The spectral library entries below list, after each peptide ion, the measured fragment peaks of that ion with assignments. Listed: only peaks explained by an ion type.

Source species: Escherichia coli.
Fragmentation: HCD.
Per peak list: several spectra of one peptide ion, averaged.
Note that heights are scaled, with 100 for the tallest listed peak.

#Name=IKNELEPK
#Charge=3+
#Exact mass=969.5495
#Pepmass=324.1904
729.377 -- 15 y6
712.356 -- 3 y6-NH3
711.365 -- 3 y6-H2O
615.330 -- 6 y5
486.288 -- 7 y4
486.218 -- 3 internal NELE
485.271 -- 13 b4
468.247 -- 7 b4-NH3
467.261 -- 6 b4-H2O
457.276 -- 7 a4
429.240 -- 24 y7^2
420.727 -- 14 y7-NH3^2
420.234 -- 6 y7-H2O^2
373.209 -- 5 y3
357.175 -- 7 internal NEL
356.195 -- 7 y3-H2O iso1
355.197 -- 60 y3-H2O
339.203 -- 3 b3-NH3
339.165 -- 3 internal NEL-H2O
244.165 -- 100 y2
244.093 -- 12 internal NE
242.186 -- 5 b2
226.154 -- 20 y2-H2O
226.083 -- 3 internal NE-H2O
216.098 -- 4 internal NE-CO
147.113 -- 32 y1
130.086 -- 16 y1-NH3
129.102 -- 68 y1-H2O
122.587 -- 3 y2^2
102.055 -- 21 E immonium
101.108 -- 5 K immonium
Confidence: very strong